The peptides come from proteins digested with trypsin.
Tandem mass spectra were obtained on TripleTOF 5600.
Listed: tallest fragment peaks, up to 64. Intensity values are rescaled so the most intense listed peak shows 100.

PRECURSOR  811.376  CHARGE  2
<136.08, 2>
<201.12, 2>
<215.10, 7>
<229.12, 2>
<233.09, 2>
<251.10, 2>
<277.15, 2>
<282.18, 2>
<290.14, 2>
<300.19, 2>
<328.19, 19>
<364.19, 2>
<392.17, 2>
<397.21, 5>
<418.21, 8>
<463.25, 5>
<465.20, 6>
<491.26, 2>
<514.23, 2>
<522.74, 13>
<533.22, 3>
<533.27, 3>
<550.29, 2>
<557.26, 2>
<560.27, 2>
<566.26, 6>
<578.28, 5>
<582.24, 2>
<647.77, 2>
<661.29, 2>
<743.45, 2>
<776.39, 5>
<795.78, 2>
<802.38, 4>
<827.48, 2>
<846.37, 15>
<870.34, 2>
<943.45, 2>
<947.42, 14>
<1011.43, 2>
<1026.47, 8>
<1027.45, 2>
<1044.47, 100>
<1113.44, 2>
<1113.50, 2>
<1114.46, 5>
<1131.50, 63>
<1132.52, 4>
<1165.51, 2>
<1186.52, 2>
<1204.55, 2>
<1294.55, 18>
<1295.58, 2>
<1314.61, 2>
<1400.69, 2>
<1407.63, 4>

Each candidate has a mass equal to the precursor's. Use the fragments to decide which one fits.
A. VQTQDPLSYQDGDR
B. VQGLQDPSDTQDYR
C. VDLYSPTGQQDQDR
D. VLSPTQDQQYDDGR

C, that is, VDLYSPTGQQDQDR. Tally of matched b and y ions: 2 for A, 0 for B, 17 for C and 1 for D.

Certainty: very high
Fragment assignments: b2 (215.10); y2 (290.14); a3 (300.19); b3 (328.19); int(LYS) (364.19); y3 (418.21); y8-H2O²⁺ (465.20); y9-NH3²⁺ (514.23); y9²⁺ (522.74); y4 (533.22); a5 (550.29); b5-H2O (560.27); y10²⁺ (566.26); b5 (578.28); y5 (661.29); b7 (776.39); prec-H2O²⁺ (802.38); y7 (846.37); b9-H2O (943.45); y8 (947.42); y9-H2O (1026.47); y9-NH3 (1027.45); y9 (1044.47); y10-H2O (1113.50); y10-NH3 (1114.46); y10 (1131.50); b11-H2O (1186.52); b11 (1204.55); y11 (1294.55); b12-H2O (1314.61); y12 (1407.63)